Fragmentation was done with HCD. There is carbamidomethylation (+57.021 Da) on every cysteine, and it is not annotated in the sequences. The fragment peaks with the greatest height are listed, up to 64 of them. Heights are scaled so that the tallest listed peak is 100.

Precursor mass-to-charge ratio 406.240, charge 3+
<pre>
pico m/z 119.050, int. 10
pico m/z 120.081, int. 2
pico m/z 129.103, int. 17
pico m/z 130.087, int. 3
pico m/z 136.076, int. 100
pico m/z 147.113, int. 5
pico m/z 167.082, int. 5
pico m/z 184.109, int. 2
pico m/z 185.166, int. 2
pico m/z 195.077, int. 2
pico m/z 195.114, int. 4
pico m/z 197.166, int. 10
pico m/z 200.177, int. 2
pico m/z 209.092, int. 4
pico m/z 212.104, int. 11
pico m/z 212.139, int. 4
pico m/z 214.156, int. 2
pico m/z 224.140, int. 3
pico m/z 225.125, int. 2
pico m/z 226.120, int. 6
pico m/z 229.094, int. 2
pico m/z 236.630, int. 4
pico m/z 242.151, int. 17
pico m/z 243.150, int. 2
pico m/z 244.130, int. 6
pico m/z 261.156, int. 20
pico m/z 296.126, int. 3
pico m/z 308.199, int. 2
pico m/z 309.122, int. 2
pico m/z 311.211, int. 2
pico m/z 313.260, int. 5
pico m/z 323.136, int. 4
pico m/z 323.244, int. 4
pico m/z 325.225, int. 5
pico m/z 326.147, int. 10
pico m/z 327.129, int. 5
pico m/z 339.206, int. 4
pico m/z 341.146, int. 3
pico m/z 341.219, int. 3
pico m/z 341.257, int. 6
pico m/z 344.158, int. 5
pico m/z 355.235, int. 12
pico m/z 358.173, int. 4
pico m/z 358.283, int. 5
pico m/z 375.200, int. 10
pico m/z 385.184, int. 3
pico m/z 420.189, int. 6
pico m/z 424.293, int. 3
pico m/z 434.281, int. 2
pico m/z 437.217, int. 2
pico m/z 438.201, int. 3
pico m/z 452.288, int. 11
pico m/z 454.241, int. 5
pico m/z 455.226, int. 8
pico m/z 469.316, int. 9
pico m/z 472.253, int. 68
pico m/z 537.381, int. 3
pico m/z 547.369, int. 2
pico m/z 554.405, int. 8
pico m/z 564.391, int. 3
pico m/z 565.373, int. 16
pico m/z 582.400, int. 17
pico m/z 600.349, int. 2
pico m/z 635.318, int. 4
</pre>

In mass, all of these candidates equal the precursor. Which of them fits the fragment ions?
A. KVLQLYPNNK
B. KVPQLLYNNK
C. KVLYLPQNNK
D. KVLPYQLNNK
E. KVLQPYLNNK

Chosen: A (KVLQLYPNNK). b and y ion matches: 9 for A, 4 for B, 4 for C, 4 for D and 5 for E.

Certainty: very strong, 99%
Fragment assignments: 129.10 y1-H2O, 130.09 y1-NH3, 136.08 Y immonium, 147.11 y1, 184.11 int. PN-CO, 200.18 a2, 212.10 int. PN, 214.16 int. LQ-CO, 229.09 int. NN, 236.63 y4 2+, 242.15 int. LQ, 244.13 y2-NH3, 261.16 y2, 313.26 a3, 323.24 b3-H2O, 326.15 int. PNN, 341.22 int. VLQ, 341.26 b3, 355.24 int. LQL, 358.17 y3-NH3, 375.20 y3, 452.29 b4-NH3, 454.24 y4-H2O, 455.23 y4-NH3, 469.32 b4, 472.25 y4, 554.41 a5, 564.39 b5-H2O, 565.37 b5-NH3, 582.40 b5, 635.32 y5